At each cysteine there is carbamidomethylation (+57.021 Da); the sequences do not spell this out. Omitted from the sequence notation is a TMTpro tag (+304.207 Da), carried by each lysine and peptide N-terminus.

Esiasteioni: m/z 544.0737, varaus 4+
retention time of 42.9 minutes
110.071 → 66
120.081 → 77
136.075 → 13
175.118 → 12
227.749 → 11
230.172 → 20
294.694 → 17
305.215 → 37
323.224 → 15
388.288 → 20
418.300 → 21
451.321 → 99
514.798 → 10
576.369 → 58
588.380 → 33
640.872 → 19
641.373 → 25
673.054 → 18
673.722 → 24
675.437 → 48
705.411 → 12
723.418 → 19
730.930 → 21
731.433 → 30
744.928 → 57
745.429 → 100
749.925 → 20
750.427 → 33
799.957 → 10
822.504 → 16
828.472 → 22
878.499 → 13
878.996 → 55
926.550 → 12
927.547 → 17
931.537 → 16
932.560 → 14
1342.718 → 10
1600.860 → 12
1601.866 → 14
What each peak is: y1 (451.321) | y2 (588.380) | y2²⁺ (294.694) | y9²⁺ (640.872) | y11²⁺ (749.925) | y14²⁺ (878.499) | b1 (418.300) | b3 (576.369) | b4 (675.437) | b5 (822.504) | b12²⁺ (744.928) | Imm-H (110.071) | Imm-F (120.081) | cleaved tag (305.215) | y9²⁺+i (641.373) | b12²⁺+i (745.429) | y11²⁺+i (750.427)
Proposed sequence: LTGVFAPRPSTGPHK
P(correct): 0.99
Also possible: none
Modified residues: only the fixed ones
Formula: C87[13C]14H163N23[15N]4O25
Theoretical neutral mass: 2172.2665 Da
Intensity explained: 64%
Cleavages seen: 8 of 14
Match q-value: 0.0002
Neutral mass: 2172.266 Da
Order not shown by the fragments: T2-G3, P7-G12

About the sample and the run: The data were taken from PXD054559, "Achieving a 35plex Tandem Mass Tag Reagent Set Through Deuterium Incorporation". The analysed material came from Homo sapiens. Recorded for this sample: material: cells. The proteins had been digested by trypsin. Peptide fragmentation: HCD.